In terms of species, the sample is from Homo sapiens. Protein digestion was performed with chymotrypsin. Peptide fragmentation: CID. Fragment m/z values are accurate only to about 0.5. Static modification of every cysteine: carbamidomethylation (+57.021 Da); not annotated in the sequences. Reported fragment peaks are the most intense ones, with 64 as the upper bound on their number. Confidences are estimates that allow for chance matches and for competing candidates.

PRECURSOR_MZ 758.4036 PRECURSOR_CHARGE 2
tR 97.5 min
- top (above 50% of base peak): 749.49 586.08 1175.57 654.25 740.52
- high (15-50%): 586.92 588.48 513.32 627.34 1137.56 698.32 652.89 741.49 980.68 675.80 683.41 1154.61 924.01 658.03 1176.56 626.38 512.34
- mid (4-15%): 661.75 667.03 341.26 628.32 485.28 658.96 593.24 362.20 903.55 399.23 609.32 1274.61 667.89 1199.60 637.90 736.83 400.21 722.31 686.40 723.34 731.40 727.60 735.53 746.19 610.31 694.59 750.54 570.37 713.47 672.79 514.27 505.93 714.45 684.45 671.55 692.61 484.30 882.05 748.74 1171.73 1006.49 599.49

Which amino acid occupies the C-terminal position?
Phenylalanine, i.e. F.

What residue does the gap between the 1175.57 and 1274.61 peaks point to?
The separation is 99.04, consistent with valine (V) at residue mass 99.07.

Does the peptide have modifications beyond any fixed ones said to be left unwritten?
No modification to report.

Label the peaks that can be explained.
362.20: y3
1175.57: y10
588.48: y10^2+
1274.61: y11
637.90: y11^2+
694.59: y12^2+
341.26: b3
1154.61: b10
735.53: b7-NH3
1006.49: b9-NH3
1137.56: b10-NH3
749.49: prec-H2O^2+
1176.56: y10 isotope

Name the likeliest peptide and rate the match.
QIVPSQVRDMPVF (prob. 99%)

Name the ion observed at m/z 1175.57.
At m/z 1175.57 the ion is y10, which denotes the last 10 residues (PSQVRDMPVF), charge 1+.

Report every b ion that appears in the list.
b3 and b10.

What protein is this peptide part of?
Protocadherin-19 (PCDH19, Q8TAB3), residues 491 to 503.

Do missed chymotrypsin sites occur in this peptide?
None.